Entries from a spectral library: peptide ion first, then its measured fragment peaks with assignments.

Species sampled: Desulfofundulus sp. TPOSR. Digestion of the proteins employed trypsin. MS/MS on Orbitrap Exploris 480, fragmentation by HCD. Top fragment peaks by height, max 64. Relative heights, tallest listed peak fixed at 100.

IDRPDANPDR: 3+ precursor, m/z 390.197
110.072 (37)
129.102 (60)
136.077 (22)
175.120 (59) <y1>
189.088 (34)
194.105 (18) <y3 2+>
217.084 (14)
234.100 (36)
266.126 (14)
290.146 (21) <y2>
341.385 (10)
347.223 (12)
369.191 (21) <y3-H2O>
387.201 (79) <y3>
436.233 (27)
440.236 (13)
453.256 (51)
453.762 (83)
470.737 (41) <y8 2+>
484.221 (29) <y4-NH3>
505.287 (12)
512.220 (19)
519.734 (20) <y9-NH3 2+>
528.247 (100) <y9 2+>
549.319 (13)
561.299 (16)
562.304 (43)
572.283 (14) <y5>
597.299 (54) <b5>
606.303 (11)
668.348 (25) <b6>
669.315 (14)
670.294 (17) <y6-NH3>
685.367 (13)
784.357 (13) <y7>
How sure: firm

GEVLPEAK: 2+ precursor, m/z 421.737
102.056 (6) <immonium E>
110.072 (4)
114.055 (2)
124.040 (4)
129.103 (9) <y1-H2O>
130.087 (3) <y1-NH3>
136.077 (4)
141.066 (24)
147.114 (6) <y1>
159.077 (40) <a2>
159.092 (4)
170.061 (2)
175.120 (8)
183.113 (2)
183.152 (2) <int. LP-CO>
185.165 (22) <int. VL-CO>
185.184 (2)
187.072 (48) <b2>
199.109 (3) <int. PE-CO>
200.141 (3) <y2-H2O>
211.146 (3) <int. LP>
213.160 (8) <int. VL>
214.099 (2)
218.151 (25) <y2>
227.103 (9) <int. PE>
240.136 (2)
244.168 (2)
258.146 (4) <a3>
259.639 (2)
284.105 (3)
286.140 (20) <b3>
286.176 (2)
298.142 (13) <int. PEA>
316.151 (3)
320.161 (2)
329.184 (4) <y3-H2O>
331.199 (10)
340.188 (3) <int. LPE>
347.196 (4) <y3>
357.185 (2)
365.677 (2)
399.231 (2)
408.225 (2)
411.230 (2)
413.232 (4)
416.292 (2)
426.242 (4)
435.235 (2)
444.247 (100) <y4>
489.242 (2)
498.242 (2)
501.304 (2)
539.319 (5) <y5-H2O>
543.280 (4)
557.332 (34) <y5>
602.321 (2)
629.286 (5)
630.365 (8)
633.293 (2)
656.400 (32) <y6>
656.531 (2)
657.415 (11)
743.436 (3)
767.436 (2) <y7-H2O>
How sure: firm

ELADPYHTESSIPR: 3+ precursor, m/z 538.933
101.107 (8)
102.055 (7) <a1>
110.072 (18) <immonium H>
120.081 (10)
129.103 (100)
136.076 (8) <immonium Y>
141.066 (5)
175.120 (20) <y1>
186.126 (7)
187.072 (6)
197.129 (16)
197.165 (7)
215.140 (22) <a2>
225.124 (6) <b2-H2O>
242.188 (10)
243.135 (6) <b2>
255.146 (7) <y2-NH3>
272.173 (15) <y2>
296.162 (5) <b3-H2O>
398.182 (5) <int. PYH>
409.232 (5)
454.733 (12) <y8-H2O 2+>
456.295 (12)
457.299 (14)
463.741 (22) <y8 2+>
472.272 (8)
480.780 (92)
513.342 (5)
529.801 (17)
536.287 (6)
545.300 (22)
559.322 (10) <y5>
563.336 (7)
572.330 (6)
573.324 (6)
584.795 (9) <y10-H2O 2+>
585.289 (6) <y10-NH3 2+>
593.799 (37) <y10 2+>
601.844 (15)
619.331 (6)
649.320 (8)
650.341 (5)
651.310 (12) <y11 2+>
658.866 (12)
659.368 (12)
682.378 (6)
685.371 (7)
686.369 (16)
686.836 (9) <y12 2+>
687.365 (18)
693.870 (8)
702.383 (8)
721.445 (6)
773.466 (5)
786.441 (6)
789.414 (24) <y7>
832.428 (9)
833.438 (38)
834.440 (83)
926.469 (12) <y8>
946.520 (14)
947.524 (55)
949.494 (9)
957.510 (5)
How sure: firm

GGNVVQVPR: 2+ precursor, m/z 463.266
101.072 (2) <immonium Q>
102.056 (3)
110.071 (7)
112.088 (2) <immonium R-NH3>
115.051 (11) <b2>
115.087 (2)
129.103 (14)
130.087 (2)
136.076 (3)
143.119 (2)
147.113 (4)
157.135 (4)
169.098 (4)
171.151 (2)
172.072 (3) <int. GN>
173.094 (2)
175.119 (8) <y1>
185.130 (2)
186.124 (8) <int. NV-CO>
201.099 (3) <a3>
202.084 (4)
214.121 (4) <int. NV>
226.122 (2)
228.136 (4) <int. VQ>
229.094 (36) <b3>
230.076 (2)
255.146 (10) <y2-NH3>
272.173 (25) <y2>
283.141 (13)
300.168 (25) <a4>
325.189 (3) <int. QVP>
328.164 (15) <b4>
337.189 (4)
354.215 (2) <y3-NH3>
362.705 (3)
371.241 (13) <y3>
382.210 (18)
399.238 (4) <a5>
410.208 (5) <b5-NH3>
427.231 (2) <b5>
454.757 (2) <p-NH3 2+>
481.290 (6) <y4-H2O>
482.276 (4) <y4-NH3>
493.240 (2)
497.284 (3)
499.300 (61) <y4>
514.771 (2)
515.266 (2)
536.269 (2)
536.763 (3)
538.264 (3) <b6-NH3>
561.307 (2)
598.370 (100) <y5>
608.346 (5)
609.339 (2)
637.325 (2)
697.438 (18) <y6>
707.421 (3)
722.397 (2)
724.400 (2)
743.482 (2)
811.467 (2)
822.396 (2)
830.454 (4)
How sure: firm